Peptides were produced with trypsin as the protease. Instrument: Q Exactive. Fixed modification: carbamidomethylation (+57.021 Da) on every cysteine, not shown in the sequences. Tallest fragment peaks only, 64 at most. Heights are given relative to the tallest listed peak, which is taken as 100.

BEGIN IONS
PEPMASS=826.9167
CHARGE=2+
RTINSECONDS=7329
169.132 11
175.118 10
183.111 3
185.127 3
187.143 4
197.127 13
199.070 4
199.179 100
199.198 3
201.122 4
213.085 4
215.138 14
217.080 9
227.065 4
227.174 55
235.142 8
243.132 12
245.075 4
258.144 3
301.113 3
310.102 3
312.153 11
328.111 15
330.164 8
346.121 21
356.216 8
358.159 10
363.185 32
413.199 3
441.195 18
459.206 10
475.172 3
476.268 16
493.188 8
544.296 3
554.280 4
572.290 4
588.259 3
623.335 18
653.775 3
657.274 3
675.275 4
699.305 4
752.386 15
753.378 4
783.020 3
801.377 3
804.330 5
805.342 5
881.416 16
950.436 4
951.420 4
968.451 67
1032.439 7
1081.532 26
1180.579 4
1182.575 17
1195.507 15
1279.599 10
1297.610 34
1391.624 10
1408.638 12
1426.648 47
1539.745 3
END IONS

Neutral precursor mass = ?
A neutral mass of 1651.819 Da follows from (m/z − 1.00728) × 2.

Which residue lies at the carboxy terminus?
The residue is lysine (K).

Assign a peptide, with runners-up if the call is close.
1. LLEDTLSEEFLSEK [99%]

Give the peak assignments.
183.111	LS-H2O internal
187.143	TL-CO internal
197.127	TL-H2O internal
199.070	DT-H2O internal
199.179	a2
201.122	LS internal
215.138	TL internal
217.080	DT internal
227.065	ED-H2O internal
227.174	b2
243.132	LE internal
245.075	ED internal
258.144	y2-H2O
312.153	DTL-H2O internal
328.111	EDT-H2O internal
330.164	DTL internal
346.121	EDT internal
356.216	b3
358.159	LED internal
363.185	y3
459.206	LEDT internal
476.268	y4
493.188	SEEF internal
544.296	a5
554.280	b5-H2O
572.290	b5
623.335	y5
752.386	y6
881.416	y7
950.436	y8-H2O
951.420	y8-NH3
968.451	y8
1081.532	y9
1182.575	y10
1279.599	y11-H2O
1297.610	y11
1408.638	y12-H2O
1426.648	y12
1539.745	y13

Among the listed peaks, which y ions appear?
y3, y4, y5, y6, y7, y8, y9, y10, y11, y12 and y13.

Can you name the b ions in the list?
b2, b3 and b5.

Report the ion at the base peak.
That peak, m/z 199.179, is a2: the first 2 residues (LL), charge 1+, minus CO.